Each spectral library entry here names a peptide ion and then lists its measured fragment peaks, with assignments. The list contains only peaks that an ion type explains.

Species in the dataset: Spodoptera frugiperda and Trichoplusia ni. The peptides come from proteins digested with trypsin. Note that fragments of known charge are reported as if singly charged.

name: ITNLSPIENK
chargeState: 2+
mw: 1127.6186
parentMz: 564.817
x: [129.102,147.112,187.144,197.129,200.140,215.139,216.098,228.135,261.155,311.173,329.182,340.187,372.187,390.199,427.221,600.335,669.354,687.367,800.456,914.494,998.523,1015.549]
height: [5,5,35,6,13,23,15,5,18,20,20,6,11,13,4,100,9,75,25,73,4,43]
ion: ["y(1)-H2O","y(1)","a(2)","b(2)-H2O","internal NL-CO","b(2)","internal TN","internal NL","y(2)","b(3)-H2O","b(3)","internal PIE","y(3)-H2O","y(3)","internal SPIE","y(5)","y(6)-H2O","y(6)","y(7)","y(8)","y(9)-NH3","y(9)"]
Estimated confidence: 99%